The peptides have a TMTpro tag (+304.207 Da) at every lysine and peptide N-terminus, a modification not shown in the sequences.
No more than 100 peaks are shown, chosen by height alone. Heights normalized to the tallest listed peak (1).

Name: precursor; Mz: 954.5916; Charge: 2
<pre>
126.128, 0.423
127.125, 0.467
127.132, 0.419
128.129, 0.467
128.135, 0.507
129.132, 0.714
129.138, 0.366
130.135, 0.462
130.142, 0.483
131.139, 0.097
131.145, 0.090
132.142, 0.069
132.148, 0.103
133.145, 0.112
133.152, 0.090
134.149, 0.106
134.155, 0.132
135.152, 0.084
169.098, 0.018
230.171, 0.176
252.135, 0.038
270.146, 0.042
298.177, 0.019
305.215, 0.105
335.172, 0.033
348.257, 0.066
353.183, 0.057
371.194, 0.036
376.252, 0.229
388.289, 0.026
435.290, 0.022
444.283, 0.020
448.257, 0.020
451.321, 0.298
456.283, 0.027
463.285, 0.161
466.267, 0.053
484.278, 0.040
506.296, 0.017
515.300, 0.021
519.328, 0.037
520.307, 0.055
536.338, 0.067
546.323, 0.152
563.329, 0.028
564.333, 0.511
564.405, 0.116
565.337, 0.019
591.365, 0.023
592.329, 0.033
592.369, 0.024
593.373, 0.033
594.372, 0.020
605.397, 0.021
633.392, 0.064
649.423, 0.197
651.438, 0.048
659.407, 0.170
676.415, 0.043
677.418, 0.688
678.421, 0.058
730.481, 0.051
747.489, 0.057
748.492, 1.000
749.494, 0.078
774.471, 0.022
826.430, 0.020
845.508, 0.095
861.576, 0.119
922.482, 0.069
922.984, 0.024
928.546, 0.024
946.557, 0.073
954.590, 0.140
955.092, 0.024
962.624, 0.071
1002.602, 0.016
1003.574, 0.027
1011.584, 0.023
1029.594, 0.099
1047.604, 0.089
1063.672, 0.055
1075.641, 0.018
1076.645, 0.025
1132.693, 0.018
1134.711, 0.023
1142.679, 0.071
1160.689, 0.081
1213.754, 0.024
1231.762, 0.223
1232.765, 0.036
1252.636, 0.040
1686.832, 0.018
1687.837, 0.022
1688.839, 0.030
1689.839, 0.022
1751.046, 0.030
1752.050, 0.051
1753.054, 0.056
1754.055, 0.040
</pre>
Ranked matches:
- ASTLPATTLPSLK (confidence 0.99)
Modifications: only the fixed ones
Theoretical neutral mass: 1907.1589 Da
Precursor error: +5.1 ppm
Intensity explained: 88%
Cleavages seen: 12 of 12
Species: Mus musculus
Residues the ladder does not order: none
Assignments: 451.321 (y(1)) | 564.405 (y(2)) | 651.438 (y(3)) | 748.492 (y(4)) | 861.576 (y(5)) | 962.624 (y(6)) | 1063.672 (y(7)) | 1134.711 (y(8)) | 1231.762 (y(9)) | 376.252 (b(1)) | 463.285 (b(2)) | 564.333 (b(3)) | 677.418 (b(4)) | 774.471 (b(5)) | 845.508 (b(6)) | 946.557 (b(7)) | 1047.604 (b(8)) | 1160.689 (b(9)) | 730.481 (y(4)-H2O) | 1213.754 (y(9)-H2O) | 546.323 (b(3)-H2O) | 659.407 (b(4)-H2O) | 928.546 (b(7)-H2O) | 1029.594 (b(8)-H2O) | 1142.679 (b(9)-H2O) | 348.257 (a(1)) | 435.290 (a(2)) | 536.338 (a(3)) | 649.423 (a(4)) | 1132.693 (a(9)) | 954.590 (precursor(2+)) | 169.098 (int. PA) | 252.135 (int. PAT-H2O) | 270.146 (int. PAT) | 298.177 (int. LPS) | 371.194 (int. PATT) | 484.278 (int. PATTL) | 305.215 (tag ion) | 126.128 (reporter) | 127.125 (reporter) | 127.132 (reporter) | 128.129 (reporter) | 128.135 (reporter) | 129.132 (reporter) | 129.138 (reporter) | 130.135 (reporter) | 130.142 (reporter) | 131.139 (reporter) | 131.145 (reporter) | 132.142 (reporter) | 132.148 (reporter) | 133.145 (reporter) | 133.152 (reporter) | 134.149 (reporter) | 134.155 (reporter) | 135.152 (reporter) | 565.337 (b(3) iso1) | 678.421 (b(4) iso1) | 749.494 (y(4) iso1) | 955.092 (precursor(2+) iso1) | 1232.765 (y(9) iso1)

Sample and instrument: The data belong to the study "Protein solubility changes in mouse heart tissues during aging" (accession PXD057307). Organism(s): Mus musculus. Enzyme used for proteolysis: trypsin. Spectra from Q Exactive HF, fragmentation method HCD.